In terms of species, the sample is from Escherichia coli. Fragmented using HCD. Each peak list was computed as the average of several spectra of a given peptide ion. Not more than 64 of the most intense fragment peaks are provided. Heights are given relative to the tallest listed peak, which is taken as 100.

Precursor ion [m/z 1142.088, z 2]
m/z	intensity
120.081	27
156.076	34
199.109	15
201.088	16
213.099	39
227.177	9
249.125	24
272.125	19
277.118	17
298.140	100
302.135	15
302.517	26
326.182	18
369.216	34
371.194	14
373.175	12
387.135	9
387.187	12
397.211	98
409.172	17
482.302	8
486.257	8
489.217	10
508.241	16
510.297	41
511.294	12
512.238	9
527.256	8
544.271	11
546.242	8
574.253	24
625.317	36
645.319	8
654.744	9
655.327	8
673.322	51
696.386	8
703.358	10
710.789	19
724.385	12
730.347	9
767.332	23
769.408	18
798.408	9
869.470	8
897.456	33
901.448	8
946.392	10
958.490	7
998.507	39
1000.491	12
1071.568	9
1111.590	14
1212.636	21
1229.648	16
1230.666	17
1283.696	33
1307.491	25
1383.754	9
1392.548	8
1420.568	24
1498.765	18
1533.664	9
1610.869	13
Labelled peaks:
mz,ion
156.08,y1 +H
213.10,y2 +G
326.18,y3 +L
397.21,y4 +A
510.30,y5 +I
769.41,y7 +C(+57.02)V
897.46,y9 +GA
998.51,y10 +T
1111.59,y11 +L
1212.64,y12 +T
1283.70,y13 +A
1610.87,y16 +IN(+0.98)V
277.12,b2 +FE
574.25,b5 +PEA
673.32,b6 +V
901.45,b8 +IN(+0.98)
1000.49,b9 +V
1071.57,b10 +A
655.33,b6-H2O
249.13,a2
645.32,a6
201.09,internal EA
298.14,internal PEA
387.19,internal N(+0.98)VAT
625.32,internal PEAVIN(+0.98)
120.08,imm(F)
511.29,y5 13C
Matches:
* FEPEAVIN(+0.98)VATLTGAC(+57.02)VIALGH, 99%
Explained intensity: 60% | Bonds covered: 15 of 21 | Order not shown by the fragments: F1-E2, P3-A5, I7-N8, G14-A15, C16-V17